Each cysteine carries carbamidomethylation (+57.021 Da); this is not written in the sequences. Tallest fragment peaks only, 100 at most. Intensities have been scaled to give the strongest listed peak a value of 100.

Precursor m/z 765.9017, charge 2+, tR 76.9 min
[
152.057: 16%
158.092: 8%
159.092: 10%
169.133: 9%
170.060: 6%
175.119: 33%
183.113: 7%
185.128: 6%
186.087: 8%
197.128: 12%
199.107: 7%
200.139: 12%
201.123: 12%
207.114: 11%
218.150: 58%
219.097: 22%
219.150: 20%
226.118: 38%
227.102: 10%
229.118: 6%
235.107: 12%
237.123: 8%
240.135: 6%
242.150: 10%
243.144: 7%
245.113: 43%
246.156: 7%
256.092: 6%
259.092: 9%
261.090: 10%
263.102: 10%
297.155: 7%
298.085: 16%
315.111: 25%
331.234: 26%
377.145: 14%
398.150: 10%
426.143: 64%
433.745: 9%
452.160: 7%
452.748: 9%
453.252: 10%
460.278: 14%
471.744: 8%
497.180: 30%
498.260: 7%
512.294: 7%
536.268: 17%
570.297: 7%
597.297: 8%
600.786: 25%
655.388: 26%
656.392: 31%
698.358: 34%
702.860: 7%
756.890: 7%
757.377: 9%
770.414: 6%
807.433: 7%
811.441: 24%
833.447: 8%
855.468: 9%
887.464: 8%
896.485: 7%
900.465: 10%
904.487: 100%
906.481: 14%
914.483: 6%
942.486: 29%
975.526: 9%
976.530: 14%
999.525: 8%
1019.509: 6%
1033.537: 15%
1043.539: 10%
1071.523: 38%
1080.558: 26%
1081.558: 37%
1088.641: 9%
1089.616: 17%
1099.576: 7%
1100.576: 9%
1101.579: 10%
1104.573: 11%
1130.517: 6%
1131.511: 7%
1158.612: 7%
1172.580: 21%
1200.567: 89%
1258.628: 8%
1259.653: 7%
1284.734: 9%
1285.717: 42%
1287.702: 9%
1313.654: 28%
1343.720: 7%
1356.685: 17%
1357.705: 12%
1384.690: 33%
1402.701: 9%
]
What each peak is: y2 +AK (218.15) | y3 +L (331.23) | y4 +E (460.28) | y7 +LME (833.45) | y9 +AD (1019.51) | b2 +LQ (242.15) | b4 +NR (512.29) | b6 +AD (698.36) | b7 +L (811.44) | b8 +M (942.49) | b8^2 (471.74) | b9 +E (1071.52) | b9^2 (536.27) | b10 +E (1200.57) | b10^2 (600.79) | b11 +L (1313.65) | b12 +A (1384.69) | y2-H2O (200.14) | y2-NH3 (201.12) | a8 (914.48) | a10 (1172.58) | p-H2O^2 (756.89)
Interpretation: LQNRADLMEELAK
Chance of being right: 99%
Modified residues: none | Formula: C64H111N19O22S | Explained intensity: 31% | Bonds covered: 9 of 12 | Protein match: Signal recognition particle receptor FtsY (ftsY, Q5LTS4) | Species: Ruegeria pomeroyi | Neutral mass: 1529.789 Da | Stretches of unproven order: L1-Q2, N3-R4, A5-D6

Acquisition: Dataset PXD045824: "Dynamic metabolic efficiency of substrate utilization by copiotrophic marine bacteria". Species listed for the study: Alteromonas macleodii and Ruegeria pomeroyi DSS-3. Sample conditions: strain: DSS-3; material: cells; medium: glucose + acetate. Proteolytic enzyme: trypsin. The instrument used was Orbitrap Fusion.